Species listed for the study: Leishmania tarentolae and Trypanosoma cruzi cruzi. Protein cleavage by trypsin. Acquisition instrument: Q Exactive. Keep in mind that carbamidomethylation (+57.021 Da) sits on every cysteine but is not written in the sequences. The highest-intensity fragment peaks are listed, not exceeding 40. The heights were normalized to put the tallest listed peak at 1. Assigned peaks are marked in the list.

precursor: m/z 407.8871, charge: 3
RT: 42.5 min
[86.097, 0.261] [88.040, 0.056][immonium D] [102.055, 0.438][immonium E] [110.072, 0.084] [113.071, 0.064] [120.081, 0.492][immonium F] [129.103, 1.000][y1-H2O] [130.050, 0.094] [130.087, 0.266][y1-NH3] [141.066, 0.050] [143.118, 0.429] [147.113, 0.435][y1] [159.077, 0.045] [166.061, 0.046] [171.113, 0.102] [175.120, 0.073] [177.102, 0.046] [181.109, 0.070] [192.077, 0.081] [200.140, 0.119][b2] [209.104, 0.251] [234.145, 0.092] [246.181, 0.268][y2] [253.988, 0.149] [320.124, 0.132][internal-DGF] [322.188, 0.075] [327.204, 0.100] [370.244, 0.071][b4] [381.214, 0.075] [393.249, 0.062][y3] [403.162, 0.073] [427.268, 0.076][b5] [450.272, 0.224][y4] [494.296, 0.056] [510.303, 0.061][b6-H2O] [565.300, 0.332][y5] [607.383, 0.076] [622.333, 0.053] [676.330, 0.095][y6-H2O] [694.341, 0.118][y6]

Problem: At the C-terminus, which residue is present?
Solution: It is lysine (K).

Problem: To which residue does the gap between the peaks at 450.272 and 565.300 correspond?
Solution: Observed 115.028, residue mass 115.027, matched to aspartate (D).

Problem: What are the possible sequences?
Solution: AKAVGTEDGFVK - 99%

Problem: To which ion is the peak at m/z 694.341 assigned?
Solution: m/z 694.341 is due to y6, that is, the last 6 residues (EDGFVK), charge 1+.